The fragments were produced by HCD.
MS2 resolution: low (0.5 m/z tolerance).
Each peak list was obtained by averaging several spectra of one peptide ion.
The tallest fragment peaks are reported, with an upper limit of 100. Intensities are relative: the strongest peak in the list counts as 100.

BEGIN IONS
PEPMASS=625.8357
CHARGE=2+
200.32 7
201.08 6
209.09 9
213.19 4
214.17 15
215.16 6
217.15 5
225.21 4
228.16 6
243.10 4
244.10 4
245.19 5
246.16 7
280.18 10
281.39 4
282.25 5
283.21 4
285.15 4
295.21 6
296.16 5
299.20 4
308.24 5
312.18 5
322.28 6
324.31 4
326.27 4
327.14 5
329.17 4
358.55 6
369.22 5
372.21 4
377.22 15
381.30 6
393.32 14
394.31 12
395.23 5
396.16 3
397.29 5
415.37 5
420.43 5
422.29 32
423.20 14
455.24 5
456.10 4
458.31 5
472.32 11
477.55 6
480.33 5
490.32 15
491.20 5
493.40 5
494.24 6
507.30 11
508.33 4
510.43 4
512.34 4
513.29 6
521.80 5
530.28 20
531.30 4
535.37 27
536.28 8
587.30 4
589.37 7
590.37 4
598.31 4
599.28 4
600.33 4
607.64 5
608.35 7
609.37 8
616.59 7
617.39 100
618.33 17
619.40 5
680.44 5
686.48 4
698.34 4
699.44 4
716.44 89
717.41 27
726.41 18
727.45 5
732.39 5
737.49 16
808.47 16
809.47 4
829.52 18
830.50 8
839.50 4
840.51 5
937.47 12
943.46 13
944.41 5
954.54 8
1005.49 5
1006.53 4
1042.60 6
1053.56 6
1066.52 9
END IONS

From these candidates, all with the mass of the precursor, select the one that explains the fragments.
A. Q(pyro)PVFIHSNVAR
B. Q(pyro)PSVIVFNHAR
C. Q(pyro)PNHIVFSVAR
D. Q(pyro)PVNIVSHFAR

D
A count of matched b and y ions gives 9 for A, 11 for B, 6 for C and 17 for D.

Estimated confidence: 99%
Peak labels: 209.09 -> b2, 228.16 -> y2-18, 246.16 -> y2, 280.18 -> a3, 308.24 -> b3, 393.32 -> y3, 422.29 -> b4, 472.32 -> y8^2+, 507.30 -> a5, 512.34 -> y4-18, 530.28 -> y4, 531.30 -> y4 isotope, 535.37 -> b5, 536.28 -> b5 isotope, 600.33 -> y5-17, 617.39 -> y5, 618.33 -> y5 isotope, 716.44 -> y6, 717.41 -> y6 isotope, 829.52 -> y7, 840.51 -> b8-18, 943.46 -> y8, 944.41 -> y8 isotope, 1005.49 -> b9, 1006.53 -> b9 isotope, 1042.60 -> y9